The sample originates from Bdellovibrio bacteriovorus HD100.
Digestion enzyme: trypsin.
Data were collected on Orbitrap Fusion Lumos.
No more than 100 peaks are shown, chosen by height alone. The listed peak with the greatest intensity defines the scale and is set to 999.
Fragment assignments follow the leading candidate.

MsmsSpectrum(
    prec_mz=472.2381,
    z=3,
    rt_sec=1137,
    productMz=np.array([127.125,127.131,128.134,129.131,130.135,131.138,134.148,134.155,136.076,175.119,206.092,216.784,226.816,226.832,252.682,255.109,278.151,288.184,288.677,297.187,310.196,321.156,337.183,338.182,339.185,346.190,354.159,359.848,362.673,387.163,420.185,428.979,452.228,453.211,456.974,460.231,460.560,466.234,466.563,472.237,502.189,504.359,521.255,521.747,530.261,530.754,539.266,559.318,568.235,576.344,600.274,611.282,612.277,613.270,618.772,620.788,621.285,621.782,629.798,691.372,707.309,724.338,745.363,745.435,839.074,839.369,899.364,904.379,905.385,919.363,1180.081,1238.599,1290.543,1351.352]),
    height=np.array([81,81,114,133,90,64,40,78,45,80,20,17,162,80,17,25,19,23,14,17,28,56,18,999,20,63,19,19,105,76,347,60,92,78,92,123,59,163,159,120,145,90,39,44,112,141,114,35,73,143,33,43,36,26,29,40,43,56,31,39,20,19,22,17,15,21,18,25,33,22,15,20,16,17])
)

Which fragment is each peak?
y1 +R (175.119), y2 +Y (338.182), y3 +D (453.211), y4 +D (568.235), y5 +R (724.338), y5^2 (362.673), y6 +D (839.369), y6^2 (420.185), b2 +[+304.2071]-RD (576.344), b2^2 (288.677), b3 +D (691.372), b3^2 (346.190), b6^2 +RDD (539.266), b7^2 +Y (620.788), y2-17 (321.156), y5-17 (707.309), y5-17^2 (354.159), b2-17 (559.318), b3-18^2 (337.183), b6-18^2 (530.261), b6-17^2 (530.754), b7-17^2 (612.277), p-18^3 (466.234), p-17^3 (466.563), p^3 (472.237), int. DDR (387.163), int. DDRD (502.189), immonium Y (136.076), reporter (127.125), reporter (127.131), reporter (128.134), reporter (129.131), reporter (130.135), reporter (131.138), reporter (134.148), reporter (134.155), y2 M+1 (339.185), b7^2 M+1 (621.285), b7^2 M+2 (621.782)

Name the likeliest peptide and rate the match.
[+304.2071]-RDDRDDYR (0.99)

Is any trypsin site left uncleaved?
n = 2; after R1 and R4.

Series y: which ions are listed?
y1, y2, y3, y4, y5 and y6.

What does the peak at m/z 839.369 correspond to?
m/z 839.369 = y6; the last 6 residues (DRDDYR), charge 1+.

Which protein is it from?
ATP-dependent RNA helicase (deaD, Q6MN50), residues 524 to 531.